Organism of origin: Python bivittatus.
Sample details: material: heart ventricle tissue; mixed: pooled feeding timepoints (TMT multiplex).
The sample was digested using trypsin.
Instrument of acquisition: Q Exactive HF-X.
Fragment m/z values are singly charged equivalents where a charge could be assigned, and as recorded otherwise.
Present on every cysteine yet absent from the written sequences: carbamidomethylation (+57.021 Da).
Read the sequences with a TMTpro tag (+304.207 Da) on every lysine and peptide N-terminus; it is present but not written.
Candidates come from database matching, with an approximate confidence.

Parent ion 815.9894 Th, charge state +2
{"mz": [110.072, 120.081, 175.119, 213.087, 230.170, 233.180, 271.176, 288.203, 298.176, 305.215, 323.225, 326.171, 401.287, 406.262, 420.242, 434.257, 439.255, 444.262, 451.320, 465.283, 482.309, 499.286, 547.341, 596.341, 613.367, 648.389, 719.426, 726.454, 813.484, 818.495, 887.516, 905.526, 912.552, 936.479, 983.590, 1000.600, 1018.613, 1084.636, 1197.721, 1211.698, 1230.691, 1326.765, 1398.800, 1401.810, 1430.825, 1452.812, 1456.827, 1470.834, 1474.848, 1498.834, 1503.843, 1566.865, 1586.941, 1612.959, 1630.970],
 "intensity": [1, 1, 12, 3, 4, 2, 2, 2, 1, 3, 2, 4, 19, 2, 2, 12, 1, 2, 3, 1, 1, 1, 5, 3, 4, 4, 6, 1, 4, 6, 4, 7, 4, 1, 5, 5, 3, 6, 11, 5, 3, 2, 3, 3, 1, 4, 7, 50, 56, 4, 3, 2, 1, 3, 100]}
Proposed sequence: ELTAVSLPDIIR
Estimated confidence: 99%
Runners-up: none found
Mods: only the fixed ones
Calculated mass: 1629.9626 Da
Mass error: +1.0 ppm
Matched intensity: 59%
Observed mass: 1629.964 Da
Annotated peaks:
175.119  y1
271.176  y2-NH3
288.203  y2
298.176  SLP internal
305.215  cleaved tag
326.171  LPD internal
401.287  y3
406.262  a1
434.257  b1
439.255  LPDI internal
499.286  y4-NH3
547.341  b2
596.341  y5-NH3
613.367  y5
648.389  b3
719.426  b4
726.454  y6
813.484  y7
818.495  b5
887.516  b6-H2O
905.526  b6
912.552  y8
983.590  y9
1000.600  b7-H2O
1018.613  b7
1084.636  y10
1197.721  y11
1230.691  b9
1630.970  precursor